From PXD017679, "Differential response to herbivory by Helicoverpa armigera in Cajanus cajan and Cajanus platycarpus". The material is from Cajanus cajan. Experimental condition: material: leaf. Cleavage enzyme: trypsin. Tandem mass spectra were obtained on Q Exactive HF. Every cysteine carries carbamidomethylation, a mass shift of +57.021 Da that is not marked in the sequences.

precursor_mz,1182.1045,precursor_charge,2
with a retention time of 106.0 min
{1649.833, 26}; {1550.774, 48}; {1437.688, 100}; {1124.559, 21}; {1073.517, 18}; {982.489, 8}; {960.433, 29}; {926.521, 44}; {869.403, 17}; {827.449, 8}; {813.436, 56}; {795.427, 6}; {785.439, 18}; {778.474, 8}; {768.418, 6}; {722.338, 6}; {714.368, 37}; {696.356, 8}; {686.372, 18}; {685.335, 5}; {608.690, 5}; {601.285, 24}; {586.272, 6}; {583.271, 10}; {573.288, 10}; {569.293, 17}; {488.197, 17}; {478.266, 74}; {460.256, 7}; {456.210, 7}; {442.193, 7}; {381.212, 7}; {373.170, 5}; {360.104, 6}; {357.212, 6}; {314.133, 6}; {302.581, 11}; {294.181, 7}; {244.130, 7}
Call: KDEDLLVLPTDAALFEDPSFK
Confidence: confident
PTMs: none
Elemental formula: C108H167N23O36
Theoretical neutral mass: 2362.1944 Da
Intensity explained: 85%
Backbone bonds with an ion: 14 of 20
From protein: L-ascorbate peroxidase (KK1_003177, A0A151SQ14)
Species: Cajanus cajan
Explained peaks:
{1649.833, 26} <y15>; {1550.774, 48} <y14>; {1437.688, 100} <y13>; {1124.559, 21} <y10>; {1073.517, 18} <unknown>; {982.489, 8} <y8>; {960.433, 29} <unknown>; {926.521, 44} <b8>; {869.403, 17} <y7>; {827.449, 8} <unknown>; {813.436, 56} <b7>; {795.427, 6} <b7-H2O>; {785.439, 18} <a7>; {778.474, 8} <unknown>; {768.418, 6} <unknown>; {722.338, 6} <y6>; {714.368, 37} <b6>; {696.356, 8} <b6-H2O>; {686.372, 18} <a6>; {685.335, 5} <unknown>; {608.690, 5} <unknown>; {601.285, 24} <b5>; {586.272, 6} <unknown>; {583.271, 10} <b5-H2O>; {573.288, 10} <a5>; {569.293, 17} <internal-PTDAAL>; {488.197, 17} <b4>; {478.266, 74} <y4>; {460.256, 7} <y4-H2O>; {456.210, 7} <internal-PTDAA>; {442.193, 7} <unknown>; {381.212, 7} <y3>; {373.170, 5} <b3>; {360.104, 6} <internal-DED>; {357.212, 6} <unknown>; {314.133, 6} <internal-PTD>; {302.581, 11} <unknown>; {294.181, 7} <y2>; {244.130, 7} <b2>